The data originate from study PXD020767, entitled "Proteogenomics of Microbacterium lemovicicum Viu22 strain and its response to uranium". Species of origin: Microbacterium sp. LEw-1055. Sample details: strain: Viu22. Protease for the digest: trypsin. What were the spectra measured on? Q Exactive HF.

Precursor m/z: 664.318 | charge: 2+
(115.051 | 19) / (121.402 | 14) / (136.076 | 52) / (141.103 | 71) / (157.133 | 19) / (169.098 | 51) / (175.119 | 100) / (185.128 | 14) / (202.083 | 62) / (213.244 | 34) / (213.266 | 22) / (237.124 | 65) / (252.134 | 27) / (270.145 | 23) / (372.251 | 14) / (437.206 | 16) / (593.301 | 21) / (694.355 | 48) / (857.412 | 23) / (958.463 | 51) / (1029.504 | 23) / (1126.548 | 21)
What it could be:
1) SNPATYTGVFDR | 99%
Molecular formula: C58H86N16O20; Calculated mass: 1326.6204 Da; Backbone bonds with an ion: 8 of 11; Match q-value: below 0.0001; Order not fixed by the main ion series: S1-N2, G8-V9, F10-D11
Ions assigned:
y1 175.12
y3 437.21
y5 593.30
y6 694.36
y7 857.41
y8 958.46
y9 1029.50
y10 1126.55
b2 202.08
int(PA-CO) 141.10
int(PA) 169.10
int(PAT-H2O) 252.13
int(PAT) 270.15
Imm-Y 136.08